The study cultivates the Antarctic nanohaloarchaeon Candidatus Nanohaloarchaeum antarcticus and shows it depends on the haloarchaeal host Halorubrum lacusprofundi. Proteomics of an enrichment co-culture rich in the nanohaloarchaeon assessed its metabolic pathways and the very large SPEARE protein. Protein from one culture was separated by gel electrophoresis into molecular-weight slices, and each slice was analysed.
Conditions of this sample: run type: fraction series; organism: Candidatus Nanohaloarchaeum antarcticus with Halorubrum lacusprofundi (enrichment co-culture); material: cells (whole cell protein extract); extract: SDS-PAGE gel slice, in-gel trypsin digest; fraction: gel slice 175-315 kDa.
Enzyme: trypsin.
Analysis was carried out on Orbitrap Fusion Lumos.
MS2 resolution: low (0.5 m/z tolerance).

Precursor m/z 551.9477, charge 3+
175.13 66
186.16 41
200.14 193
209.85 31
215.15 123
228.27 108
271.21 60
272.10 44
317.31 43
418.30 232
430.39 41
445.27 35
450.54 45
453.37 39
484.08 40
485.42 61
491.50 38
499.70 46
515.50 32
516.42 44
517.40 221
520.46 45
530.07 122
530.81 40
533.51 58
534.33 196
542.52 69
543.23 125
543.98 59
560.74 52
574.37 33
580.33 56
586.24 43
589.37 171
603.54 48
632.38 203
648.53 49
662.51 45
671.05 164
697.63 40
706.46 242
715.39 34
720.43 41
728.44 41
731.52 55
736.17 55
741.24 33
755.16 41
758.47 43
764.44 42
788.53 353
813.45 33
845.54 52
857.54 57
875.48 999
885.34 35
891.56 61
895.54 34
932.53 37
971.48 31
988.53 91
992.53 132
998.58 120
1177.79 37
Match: EIAYGKTENMVTAAR
Confidence: almost certain, 99%
Lower-ranked matches: none in contention
Modified residues: none
Calculated mass: 1652.8192 Da
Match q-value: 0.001
Measured neutral mass: 1652.821 Da
What each peak is: y1 at 175.13 | a2 at 215.15 | y2-18 at 228.27 | y3 at 317.31 | y4 at 418.30 | y5 at 517.40 | b5 at 534.33 | y11^2 at 589.37 | y6 at 648.53 | y12^2 at 671.05 | y13^2 at 706.46 | b8-17 at 875.48 | y8 at 891.56 | b9-18 at 988.53 | y9 at 992.53 | y11 at 1177.79